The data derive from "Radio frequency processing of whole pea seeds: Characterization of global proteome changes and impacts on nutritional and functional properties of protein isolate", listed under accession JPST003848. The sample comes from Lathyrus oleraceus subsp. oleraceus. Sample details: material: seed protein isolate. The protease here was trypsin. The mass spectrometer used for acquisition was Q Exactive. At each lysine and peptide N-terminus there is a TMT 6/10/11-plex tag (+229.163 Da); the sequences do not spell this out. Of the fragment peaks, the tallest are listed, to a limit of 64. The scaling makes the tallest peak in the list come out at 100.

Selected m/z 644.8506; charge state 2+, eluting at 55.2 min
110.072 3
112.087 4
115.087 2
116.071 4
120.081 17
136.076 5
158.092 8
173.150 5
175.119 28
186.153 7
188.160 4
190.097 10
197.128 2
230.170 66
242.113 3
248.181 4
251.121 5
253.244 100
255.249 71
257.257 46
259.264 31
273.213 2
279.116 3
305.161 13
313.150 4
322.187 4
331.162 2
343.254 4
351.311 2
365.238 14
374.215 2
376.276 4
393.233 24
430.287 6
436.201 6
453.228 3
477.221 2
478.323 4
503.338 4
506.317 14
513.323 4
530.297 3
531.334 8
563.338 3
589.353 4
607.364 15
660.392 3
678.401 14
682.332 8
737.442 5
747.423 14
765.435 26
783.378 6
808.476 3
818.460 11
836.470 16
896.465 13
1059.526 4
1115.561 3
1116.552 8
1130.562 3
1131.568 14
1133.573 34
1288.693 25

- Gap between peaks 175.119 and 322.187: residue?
  Here the gap is 147.068, a match for phenylalanine (F) with its residue mass of 147.068.

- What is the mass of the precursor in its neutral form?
  It comes to 1287.687 Da, via (m/z − 1.00728) × 2.

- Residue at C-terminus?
  Residue: arginine (R).

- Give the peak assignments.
  175.119: y_1
322.187: y_2
453.228: y_3
682.332: y_6
783.378: y_7
896.465: y_8
393.233: b_1
506.317: b_2
607.364: b_3
678.401: b_4
765.435: b_5
836.470: b_6
158.092: y_1-NH3
305.161: y_2-NH3
436.201: y_3-NH3
589.353: b_3-H2O
660.392: b_4-H2O
747.423: b_5-H2O
818.460: b_6-H2O
365.238: a_1
478.323: a_2
737.442: a_5
808.476: a_6
1288.693: precursor
331.162: int TASA
112.087: R-NH3 immonium
120.081: F immonium
136.076: Y immonium
230.170: tag ion

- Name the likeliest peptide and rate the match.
  YLTASAMFR
Match confidence: firm, 99%
Close rivals: none close

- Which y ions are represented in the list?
  y1, y2, y3, y6, y7 and y8.